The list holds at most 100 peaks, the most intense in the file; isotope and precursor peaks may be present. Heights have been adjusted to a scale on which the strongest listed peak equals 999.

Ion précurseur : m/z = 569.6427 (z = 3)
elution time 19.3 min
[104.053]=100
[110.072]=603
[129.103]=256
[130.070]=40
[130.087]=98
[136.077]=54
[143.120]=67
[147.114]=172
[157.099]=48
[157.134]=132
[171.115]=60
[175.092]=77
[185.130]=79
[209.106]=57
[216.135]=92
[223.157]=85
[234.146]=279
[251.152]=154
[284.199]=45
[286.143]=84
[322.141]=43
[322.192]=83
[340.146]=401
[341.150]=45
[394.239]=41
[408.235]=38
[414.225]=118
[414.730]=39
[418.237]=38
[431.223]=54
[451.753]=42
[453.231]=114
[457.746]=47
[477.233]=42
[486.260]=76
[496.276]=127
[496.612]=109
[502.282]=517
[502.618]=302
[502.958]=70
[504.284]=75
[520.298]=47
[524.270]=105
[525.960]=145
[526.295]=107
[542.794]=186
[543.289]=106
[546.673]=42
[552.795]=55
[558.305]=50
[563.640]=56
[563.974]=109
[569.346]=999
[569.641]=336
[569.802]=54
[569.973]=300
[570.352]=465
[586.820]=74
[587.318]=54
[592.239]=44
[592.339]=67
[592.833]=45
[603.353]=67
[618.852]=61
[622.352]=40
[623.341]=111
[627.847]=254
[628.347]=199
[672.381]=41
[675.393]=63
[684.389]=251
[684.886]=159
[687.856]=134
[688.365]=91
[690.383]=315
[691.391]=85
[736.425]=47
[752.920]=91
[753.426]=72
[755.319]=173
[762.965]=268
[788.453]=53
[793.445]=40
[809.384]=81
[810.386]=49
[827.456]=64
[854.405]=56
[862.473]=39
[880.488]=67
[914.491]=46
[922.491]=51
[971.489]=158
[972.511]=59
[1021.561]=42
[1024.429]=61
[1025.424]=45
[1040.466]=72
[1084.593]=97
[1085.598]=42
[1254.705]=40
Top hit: MAHLAVLGSHSVNGVSK [0.99]
Modifications: none
Formula: C73H123N23O22S
Share of listed intensity explained: 69%
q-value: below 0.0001
Measured neutral mass: 1705.906 Da
Assigned peaks:
- y1, 147.114
- y2, 234.146
- y5, 504.284
- y6, 603.353
- y7, 690.383
- y8, 827.456
- y8²⁺, 414.225
- y9²⁺, 457.746
- y10, 971.489
- y10²⁺, 486.260
- y11, 1084.593
- y11²⁺, 542.794
- y12²⁺, 592.339
- y13, 1254.705
- y13²⁺, 627.847
- y14²⁺, 684.389
- y15²⁺, 752.920
- y15³⁺, 502.282
- y16³⁺, 525.960
- b3, 340.146
- b4, 453.231
- b5, 524.270
- b6, 623.341
- b7, 736.425
- b8, 793.445
- b9, 880.488
- b11²⁺, 552.795
- b14²⁺, 687.856
- y1-H2O, 129.103
- y1-NH3, 130.087
- y2-H2O, 216.135
- y7-H2O, 672.381
- y13-H2O²⁺, 618.852
- y14-H2O²⁺, 675.393
- b3-H2O, 322.141
- b9-H2O, 862.473
- a2, 175.092
- a5, 496.276
- precursor-H2O³⁺, 563.640
- precursor-NH3³⁺, 563.974
- precursor³⁺, 569.641
- internal AV-CO, 143.120
- internal GV, 157.099
- internal LA-CO, 157.134
- internal AV, 171.115
- internal LA, 185.130
- internal AH, 209.106
- internal HL-CO, 223.157
- internal HL, 251.152
- internal LAV, 284.199
- internal AHL, 322.192
- immonium M, 104.053
- immonium H, 110.072
- b3 M+1, 341.150
- y8²⁺ M+1, 414.730
- y15³⁺ M+1, 502.618
- y16³⁺ M+1, 526.295
- precursor³⁺ M+1, 569.973
- y13²⁺ M+1, 628.347
- y14²⁺ M+1, 684.886
- y7 M+1, 691.391
- y15²⁺ M+1, 753.426
- y11 M+1, 1085.598

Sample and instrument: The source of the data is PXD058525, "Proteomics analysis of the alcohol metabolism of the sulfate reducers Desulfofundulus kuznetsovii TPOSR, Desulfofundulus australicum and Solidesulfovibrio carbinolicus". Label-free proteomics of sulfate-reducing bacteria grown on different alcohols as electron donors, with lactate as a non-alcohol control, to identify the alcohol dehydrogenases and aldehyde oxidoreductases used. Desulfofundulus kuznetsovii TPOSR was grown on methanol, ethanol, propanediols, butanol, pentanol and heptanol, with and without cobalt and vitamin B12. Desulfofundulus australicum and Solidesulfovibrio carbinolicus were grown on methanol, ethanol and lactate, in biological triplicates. Experimental condition: material: cells; genotype: wild type; treatment: electron donor: methanol; dose: 20 mM; medium: sulfate basal medium with cobalt and vitamin B12; time: mid-exponential phase. Digest: trypsin. Precursors were fragmented using HCD; instrument: Orbitrap Exploris 480.